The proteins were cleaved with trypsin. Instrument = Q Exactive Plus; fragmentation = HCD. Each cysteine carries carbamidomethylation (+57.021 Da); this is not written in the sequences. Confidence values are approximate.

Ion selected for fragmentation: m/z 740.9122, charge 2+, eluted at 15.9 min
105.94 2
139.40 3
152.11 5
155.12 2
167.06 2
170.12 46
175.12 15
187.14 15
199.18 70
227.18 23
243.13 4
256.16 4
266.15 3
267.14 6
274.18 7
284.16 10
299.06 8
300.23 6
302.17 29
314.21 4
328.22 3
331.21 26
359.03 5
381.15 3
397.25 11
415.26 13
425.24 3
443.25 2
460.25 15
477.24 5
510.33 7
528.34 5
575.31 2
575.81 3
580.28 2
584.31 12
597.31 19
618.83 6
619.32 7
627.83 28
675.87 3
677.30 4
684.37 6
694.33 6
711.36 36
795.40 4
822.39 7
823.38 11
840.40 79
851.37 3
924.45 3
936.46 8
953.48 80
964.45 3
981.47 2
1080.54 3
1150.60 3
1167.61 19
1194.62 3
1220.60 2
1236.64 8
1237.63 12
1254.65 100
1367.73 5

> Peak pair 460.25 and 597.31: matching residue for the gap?
The peaks are 137.06 apart, matching histidine (H) with residue mass 137.06.

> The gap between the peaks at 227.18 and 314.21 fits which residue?
Observed difference: 87.03. Matching residue: serine (S). Residue mass: 87.03.

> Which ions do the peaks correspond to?
y1+ (175.12) | y3+ (331.21) | y4+ (460.25) | y5+ (597.31) | y6+ (711.36) | y7+ (840.40) | y8+ (953.48) | y8++ (477.24) | y9+ (1167.61) | y9++ (584.31) | y10+ (1254.65) | y10++ (627.83) | y11+ (1367.73) | y11++ (684.37) | b2+ (227.18) | b3+ (314.21) | b4+ (528.34) | b9+ (1150.60) | b9++ (575.81) | y5-NH3+ (580.28) | y6-NH3+ (694.33) | y7-H2O+ (822.39) | y7-NH3+ (823.38) | y8-NH3+ (936.46) | y9-H2O++ (575.31) | y10-H2O+ (1236.64) | y10-NH3+ (1237.63) | y10-H2O++ (618.83) | y10-NH3++ (619.32) | b4-H2O+ (510.33) | a2+ (199.18) | int(IE) (243.13) | int(SK[hydroxyisobutyryl]-CO) (274.18) | int(SK[hydroxyisobutyryl]-H2O) (284.16) | int(K[hydroxyisobutyryl]I-CO) (300.23) | int(SK[hydroxyisobutyryl]) (302.17) | int(K[hydroxyisobutyryl]I) (328.22) | int(ENH) (381.15) | int(ISK[hydroxyisobutyryl]-H2O) (397.25) | int(ISK[hydroxyisobutyryl]) (415.26)

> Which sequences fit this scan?
IISK[hydroxyisobutyryl]IENHEGVR [high]

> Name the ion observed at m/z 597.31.
Identity of m/z 597.31: y5+ - the last 5 residues (HEGVR), charge 1+.

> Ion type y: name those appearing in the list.
y1, y3, y4, y5, y6, y7, y8, y9, y10 and y11.

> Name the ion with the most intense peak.
The ion y10+ gives the peak at m/z 1254.65; it corresponds to the last 10 residues (SKIENHEGVR), charge 1+.